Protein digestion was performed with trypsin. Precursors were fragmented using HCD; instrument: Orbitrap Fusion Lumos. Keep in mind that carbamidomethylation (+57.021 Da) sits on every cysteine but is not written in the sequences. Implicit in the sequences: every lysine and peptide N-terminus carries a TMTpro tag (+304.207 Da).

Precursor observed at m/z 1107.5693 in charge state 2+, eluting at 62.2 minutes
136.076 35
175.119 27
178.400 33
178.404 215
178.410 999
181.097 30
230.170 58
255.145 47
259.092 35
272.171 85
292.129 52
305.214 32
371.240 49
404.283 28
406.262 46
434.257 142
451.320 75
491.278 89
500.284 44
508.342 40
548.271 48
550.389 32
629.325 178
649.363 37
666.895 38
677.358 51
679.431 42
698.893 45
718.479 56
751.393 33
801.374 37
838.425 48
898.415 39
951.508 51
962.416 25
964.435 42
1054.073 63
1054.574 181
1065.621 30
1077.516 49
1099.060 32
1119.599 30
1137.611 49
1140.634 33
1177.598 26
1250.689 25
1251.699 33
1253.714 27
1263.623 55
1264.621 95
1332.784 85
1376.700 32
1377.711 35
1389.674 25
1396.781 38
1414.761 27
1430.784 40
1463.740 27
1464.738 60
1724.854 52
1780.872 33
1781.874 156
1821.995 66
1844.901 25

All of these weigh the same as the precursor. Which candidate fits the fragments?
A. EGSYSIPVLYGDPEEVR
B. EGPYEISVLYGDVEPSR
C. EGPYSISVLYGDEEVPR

C
The number of matched b and y ions is 10 for A, 6 for B and 19 for C.

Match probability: 0.99
Explained peaks:
175.12  y1
272.17  y2
371.24  y3
500.28  y4
629.33  y5
801.37  y7
964.44  y8
1077.52  y9
1263.62  y11
1376.70  y12
1463.74  y13
1780.87  y16
434.26  b1
491.28  b2
751.39  b4
838.43  b5
951.51  b6
1137.61  b8
1250.69  b9
255.15  y2-17
1119.60  b8-18
406.26  a1
1099.06  precursor-17^2
548.27  internal PYSIS
136.08  Imm-Y
305.21  whole tag
1251.70  b9 isotope
1377.71  y12 isotope